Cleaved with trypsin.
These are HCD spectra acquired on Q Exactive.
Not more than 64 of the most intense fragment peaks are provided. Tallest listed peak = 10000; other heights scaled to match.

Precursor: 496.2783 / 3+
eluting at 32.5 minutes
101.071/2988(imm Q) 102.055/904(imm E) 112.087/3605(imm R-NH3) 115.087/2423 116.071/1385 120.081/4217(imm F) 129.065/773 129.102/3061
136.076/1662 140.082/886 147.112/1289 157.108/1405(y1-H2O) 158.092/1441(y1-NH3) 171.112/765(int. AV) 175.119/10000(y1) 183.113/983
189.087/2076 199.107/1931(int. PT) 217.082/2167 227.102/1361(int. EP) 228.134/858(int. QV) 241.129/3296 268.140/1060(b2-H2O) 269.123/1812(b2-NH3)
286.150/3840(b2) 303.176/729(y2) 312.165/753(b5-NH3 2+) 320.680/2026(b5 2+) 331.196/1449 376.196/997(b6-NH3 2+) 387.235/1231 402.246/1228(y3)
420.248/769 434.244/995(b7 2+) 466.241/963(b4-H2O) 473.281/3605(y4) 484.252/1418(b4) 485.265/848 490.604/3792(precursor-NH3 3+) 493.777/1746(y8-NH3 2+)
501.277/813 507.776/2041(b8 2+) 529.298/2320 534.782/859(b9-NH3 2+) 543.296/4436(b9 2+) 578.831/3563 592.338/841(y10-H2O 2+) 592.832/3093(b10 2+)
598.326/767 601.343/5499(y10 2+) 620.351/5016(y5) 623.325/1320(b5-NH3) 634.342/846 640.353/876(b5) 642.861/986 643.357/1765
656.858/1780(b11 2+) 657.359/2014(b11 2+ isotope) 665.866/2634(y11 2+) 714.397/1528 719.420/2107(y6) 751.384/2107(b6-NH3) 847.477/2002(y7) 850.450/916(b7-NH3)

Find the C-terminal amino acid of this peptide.
That is arginine (R).

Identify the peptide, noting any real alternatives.
REPTRQVFAVQR, probability 99%

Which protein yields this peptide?
Neutrophil elastase (ELANE, P08246, Homo sapiens), residues 92 to 103.

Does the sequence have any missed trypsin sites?
Number missed: 2, directly after R1 and R5.